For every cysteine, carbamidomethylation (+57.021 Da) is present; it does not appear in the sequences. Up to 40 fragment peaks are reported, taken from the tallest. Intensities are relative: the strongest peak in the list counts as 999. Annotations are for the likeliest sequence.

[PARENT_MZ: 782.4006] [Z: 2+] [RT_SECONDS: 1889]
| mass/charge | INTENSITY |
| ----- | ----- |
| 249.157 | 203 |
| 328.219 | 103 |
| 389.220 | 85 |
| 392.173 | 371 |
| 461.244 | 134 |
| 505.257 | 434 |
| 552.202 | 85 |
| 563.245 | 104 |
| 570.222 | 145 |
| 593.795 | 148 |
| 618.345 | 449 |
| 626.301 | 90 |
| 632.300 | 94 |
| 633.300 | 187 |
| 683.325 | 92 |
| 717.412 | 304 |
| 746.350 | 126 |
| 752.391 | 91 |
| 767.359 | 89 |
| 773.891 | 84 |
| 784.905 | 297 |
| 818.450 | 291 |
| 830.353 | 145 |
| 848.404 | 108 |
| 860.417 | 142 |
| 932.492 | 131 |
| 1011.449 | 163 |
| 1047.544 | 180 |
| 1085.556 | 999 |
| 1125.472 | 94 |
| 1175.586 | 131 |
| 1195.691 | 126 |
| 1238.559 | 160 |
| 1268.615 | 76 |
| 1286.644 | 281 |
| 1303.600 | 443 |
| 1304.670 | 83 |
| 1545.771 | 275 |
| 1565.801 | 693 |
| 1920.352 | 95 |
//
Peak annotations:
| m/z | ion |
|---|---|
| 389.220 | b3+ |
| 392.173 | y3+ |
| 505.257 | y4+ |
| 618.345 | y5+ |
| 632.300 | b5+ |
| 717.412 | y6+ |
| 746.350 | b6+ |
| 773.891 | p-NH3++ |
| 818.450 | y7+ |
| 932.492 | y8+ |
| 1175.586 | y10+ |
Call: FIQENNTVIICGR
Probability: 99%
Alternative assignments: none close
Intensity explained: 30%

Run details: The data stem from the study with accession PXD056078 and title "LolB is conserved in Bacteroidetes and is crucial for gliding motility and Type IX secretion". Sample organism: Flavobacterium johnsoniae. Enzyme: trypsin. Measured on timsTOF Pro.